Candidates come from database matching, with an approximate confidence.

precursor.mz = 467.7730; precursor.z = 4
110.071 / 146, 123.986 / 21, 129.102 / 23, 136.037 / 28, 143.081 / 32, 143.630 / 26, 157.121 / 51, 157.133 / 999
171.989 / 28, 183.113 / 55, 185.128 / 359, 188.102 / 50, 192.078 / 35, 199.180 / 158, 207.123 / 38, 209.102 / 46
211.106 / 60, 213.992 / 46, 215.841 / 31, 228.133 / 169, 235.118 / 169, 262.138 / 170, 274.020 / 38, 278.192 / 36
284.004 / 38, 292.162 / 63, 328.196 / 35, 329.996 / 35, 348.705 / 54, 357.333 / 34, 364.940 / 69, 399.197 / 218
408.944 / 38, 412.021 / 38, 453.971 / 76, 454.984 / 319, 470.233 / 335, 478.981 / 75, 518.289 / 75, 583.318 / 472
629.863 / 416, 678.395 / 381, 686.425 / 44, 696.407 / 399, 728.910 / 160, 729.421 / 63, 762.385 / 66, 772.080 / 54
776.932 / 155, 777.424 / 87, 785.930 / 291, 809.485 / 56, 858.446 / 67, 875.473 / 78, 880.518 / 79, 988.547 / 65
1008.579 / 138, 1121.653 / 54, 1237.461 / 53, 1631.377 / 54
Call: ALLNTPHIQALLLAHDK [almost certain]
PTMs: none
Intensity explained: 73%
Source protein: Protein PALS1 (PALS1, Q8N3R9)
Residues the ladder does not order: A1-L2, D16-K17
Assignments: a(2) = 157.13, y(5) = 583.32, y(11)++ = 629.86, y(6) = 696.41, y(12)++ = 678.40, b(2) = 185.13, y(4) = 470.23, y(14)++ = 785.93, y(3) = 399.20, y(2) = 262.14, internal LN = 228.13, internal PH = 235.12, y(13)++ = 728.91, y(14)-H2O++ = 776.93, H immonium = 110.07, y(9) = 1008.58, y(14)-NH3++ = 777.42, y(8) = 880.52, b(9) = 988.55, y(5)++ = 292.16, y(7) = 809.49, y(10) = 1121.65, y(6)++ = 348.71, internal AH = 209.10, internal PH-CO = 207.12, y(1)-H2O = 129.10

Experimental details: Species: Homo sapiens. Fragmentation method: HCD.